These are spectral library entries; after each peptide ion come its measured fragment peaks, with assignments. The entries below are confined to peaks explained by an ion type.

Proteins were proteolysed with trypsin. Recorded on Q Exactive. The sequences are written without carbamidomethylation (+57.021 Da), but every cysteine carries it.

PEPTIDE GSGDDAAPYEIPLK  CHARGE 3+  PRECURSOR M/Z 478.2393
{117.066, 98} "a2"
{127.051, 95} "b2-H2O"
{129.103, 474} "y1-H2O"
{130.087, 316} "y1-NH3"
{136.076, 999} "imm Y"
{145.061, 105} "b2"
{147.113, 563} "y1"
{260.088, 47} "int. SGD"
{260.197, 90} "y2"
{288.084, 137} "int. GDD"
{299.098, 52} "b4-H2O"
{317.110, 87} "b4"
{357.250, 829} "y3"
{390.167, 346} "int. PYE"
{414.125, 45} "b5-H2O"
{432.138, 34} "b5"
{470.335, 54} "y4"
{485.162, 45} "b6-H2O"
{503.251, 47} "int. PYEI"
{599.375, 77} "y5"
{600.301, 40} "int. PYEIP"
{762.440, 157} "y6"
{859.492, 53} "y7"
How sure: very high

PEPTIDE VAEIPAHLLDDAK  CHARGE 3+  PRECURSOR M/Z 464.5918
{102.055, 171} "imm E"
{110.072, 999} "imm H"
{129.103, 739} "y1-H2O"
{130.087, 393} "y1-NH3"
{143.118, 980} "a2"
{147.113, 499} "y1"
{171.113, 457} "b2"
{173.092, 432} "int. AE-CO"
{201.087, 521} "int. AE"
{201.124, 92} "y2-NH3"
{218.150, 749} "y2"
{223.156, 80} "int. HL-CO"
{251.149, 149} "int. HL"
{300.157, 116} "b3"
{306.156, 191} "int. PAH"
{406.219, 154} "y7++"
{419.242, 384} "int. IPAH"
{441.738, 134} "y8++"
{448.203, 112} "y4"
{479.259, 132} "int. HLLD"
{490.266, 113} "y9++"
{561.291, 215} "y5"
{674.377, 354} "y6"
{811.434, 159} "y7"
{979.520, 201} "y9"
How sure: very high